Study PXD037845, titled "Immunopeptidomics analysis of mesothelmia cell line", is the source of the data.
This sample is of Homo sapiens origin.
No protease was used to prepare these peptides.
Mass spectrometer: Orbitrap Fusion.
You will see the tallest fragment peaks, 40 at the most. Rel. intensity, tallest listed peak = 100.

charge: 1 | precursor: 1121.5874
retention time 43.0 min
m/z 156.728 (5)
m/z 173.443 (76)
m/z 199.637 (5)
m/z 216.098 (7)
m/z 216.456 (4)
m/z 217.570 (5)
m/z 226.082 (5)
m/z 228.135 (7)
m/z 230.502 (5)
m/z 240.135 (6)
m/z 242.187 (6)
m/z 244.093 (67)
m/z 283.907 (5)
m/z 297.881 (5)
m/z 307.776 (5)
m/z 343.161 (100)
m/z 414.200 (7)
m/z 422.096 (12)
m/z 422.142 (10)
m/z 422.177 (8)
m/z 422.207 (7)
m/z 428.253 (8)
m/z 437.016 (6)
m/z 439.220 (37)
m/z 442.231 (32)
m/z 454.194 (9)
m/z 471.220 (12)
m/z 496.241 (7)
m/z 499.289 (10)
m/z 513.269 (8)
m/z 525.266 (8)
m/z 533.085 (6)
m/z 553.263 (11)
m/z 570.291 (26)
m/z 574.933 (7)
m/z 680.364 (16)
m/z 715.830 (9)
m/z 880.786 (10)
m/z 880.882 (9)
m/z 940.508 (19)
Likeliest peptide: NEVVAGIKEY
Confidence: 99%
Modified residues: none
Calculated mass: 1120.5764 Da
Cleavages seen: 7 of 9
Measured neutral mass: 1120.580 Da
Order not shown by the fragments: N1-E2, K8-E9
Peak labels: a(2) = 216.098; int VAG = 228.135; int IK = 242.187; b(2) = 244.093; b(3) = 343.161; int GIKE = 428.253; y(3) = 439.220; b(4) = 442.231; b(5)-NH3 = 496.241; b(5) = 513.269; b(6)-NH3 = 553.263; b(6) = 570.291; y(6) = 680.364; b(9) = 940.508